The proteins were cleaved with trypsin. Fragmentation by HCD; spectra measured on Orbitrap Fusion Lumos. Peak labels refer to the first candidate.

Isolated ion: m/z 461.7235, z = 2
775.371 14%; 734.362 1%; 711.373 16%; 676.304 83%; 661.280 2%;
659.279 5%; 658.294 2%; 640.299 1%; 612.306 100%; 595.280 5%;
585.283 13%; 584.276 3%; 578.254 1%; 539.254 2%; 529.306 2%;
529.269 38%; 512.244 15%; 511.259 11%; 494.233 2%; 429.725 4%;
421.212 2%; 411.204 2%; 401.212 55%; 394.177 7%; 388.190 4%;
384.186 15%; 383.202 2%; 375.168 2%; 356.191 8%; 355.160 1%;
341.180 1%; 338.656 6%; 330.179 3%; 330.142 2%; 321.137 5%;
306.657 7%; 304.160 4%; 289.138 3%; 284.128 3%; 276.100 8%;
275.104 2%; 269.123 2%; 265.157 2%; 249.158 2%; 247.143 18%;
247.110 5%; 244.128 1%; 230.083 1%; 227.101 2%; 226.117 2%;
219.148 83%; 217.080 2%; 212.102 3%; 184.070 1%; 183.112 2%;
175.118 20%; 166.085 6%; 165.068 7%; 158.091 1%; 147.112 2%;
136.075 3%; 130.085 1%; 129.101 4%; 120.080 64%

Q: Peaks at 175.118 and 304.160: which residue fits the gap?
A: The peaks are 129.042 apart, matching glutamate (E) with residue mass 129.043.

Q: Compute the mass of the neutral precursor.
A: It is 921.432 Da, since (m/z − 1.00728) × 2 gives that value.

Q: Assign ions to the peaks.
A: y_1 = 175.118 | y_2 = 304.160 | y_3 = 401.212 | y_4 = 529.269 | y_5 = 676.304 | y_5²⁺ = 338.656 | y_6 = 775.371 | y_6²⁺ = 388.190 | b_2 = 247.143 | b_3 = 394.177 | y_1-NH3 = 158.091 | y_3-H2O = 383.202 | y_3-NH3 = 384.186 | y_4-H2O = 511.259 | y_4-NH3 = 512.244 | y_5-CH4SO = 612.306 | y_5-H2O = 658.294 | y_5-NH3 = 659.279 | y_5-CH4SO²⁺ = 306.657 | y_5-NH3²⁺ = 330.142 | y_6-CH4SO = 711.373 | y_6-CH4SO²⁺ = 356.191 | b_3-CH4SO = 330.179 | a_2 = 219.148 | precursor-CH4SO²⁺ = 429.725 | int(QP) = 226.117 | int(PE) = 227.101 | int(VM(+15.99)) = 247.110 | int(M(+15.99)Q) = 276.100 | int(QPE) = 355.160 | int(VM(+15.99)Q) = 375.168 | imm. F = 120.080

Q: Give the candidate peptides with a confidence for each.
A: FVM(+15.99)QPER (secure)

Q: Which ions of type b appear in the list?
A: b2 and b3.